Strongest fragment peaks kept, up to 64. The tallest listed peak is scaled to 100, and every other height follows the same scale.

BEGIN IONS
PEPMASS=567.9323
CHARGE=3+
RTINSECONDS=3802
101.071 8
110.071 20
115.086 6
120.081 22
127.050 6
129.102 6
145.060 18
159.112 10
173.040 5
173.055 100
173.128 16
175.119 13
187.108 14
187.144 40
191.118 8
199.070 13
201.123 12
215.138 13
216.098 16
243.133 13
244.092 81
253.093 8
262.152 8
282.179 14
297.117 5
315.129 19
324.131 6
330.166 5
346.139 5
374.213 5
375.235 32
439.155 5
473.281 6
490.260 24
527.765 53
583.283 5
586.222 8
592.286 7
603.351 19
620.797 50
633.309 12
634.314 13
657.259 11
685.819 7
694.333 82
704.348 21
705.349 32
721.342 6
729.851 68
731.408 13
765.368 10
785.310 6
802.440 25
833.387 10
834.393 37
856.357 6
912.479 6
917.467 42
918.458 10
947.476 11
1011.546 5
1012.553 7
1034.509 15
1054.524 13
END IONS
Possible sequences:
* DGAAFGEHDAQLDLSR [very strong, 99%]
Molecular formula: C71H108N22O27; Monoisotopic mass: 1700.7754 Da; Explained intensity: 68%; Backbone bonds with an ion: 14 of 15; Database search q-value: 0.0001; Precursor neutral mass: 1700.775 Da
What each peak is:
- 101.071: Q immonium
- 110.071: H immonium
- 120.081: F immonium
- 145.060: a2
- 173.055: b2
- 173.128: int LS-CO
- 175.119: y1
- 201.123: int LS
- 216.098: a3
- 244.092: b3
- 253.093: int HD
- 262.152: y2
- 297.117: b4-H2O
- 315.129: b4
- 324.131: int GEH
- 375.235: y3
- 439.155: int GEHD
- 490.260: y4
- 527.765: y9++
- 583.283: y10-H2O++
- 592.286: y10++
- 603.351: y5
- 620.797: y11++
- 685.819: y12-NH3++
- 694.333: y12++
- 721.342: y13-NH3++
- 729.851: y13++
- 731.408: y6
- 765.368: y14++
- 802.440: y7
- 917.467: y8
- 1054.524: y9
Apparently also in the isolation window: VSLEAC[+57.0215]VQAR/2 at m/z 566.79, with b2 187.108, y3 374.213, y4 473.281, y5 633.309, y6 704.348, y7 833.387

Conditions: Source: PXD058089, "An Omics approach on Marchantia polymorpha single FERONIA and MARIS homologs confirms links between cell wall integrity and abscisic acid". Biological source: Marchantia polymorpha. Sample conditions: run type: fraction series; material: thallus with rhizoids; pooled conditions: Tak-1, Tak-2, Mpfer-1, Mpmri-1; extract: strong cation exchange fractionation; fraction: SCX fraction 6. Protease for the digest: trypsin. Tandem mass spectra were obtained on Q Exactive Plus by means of HCD fragmentation.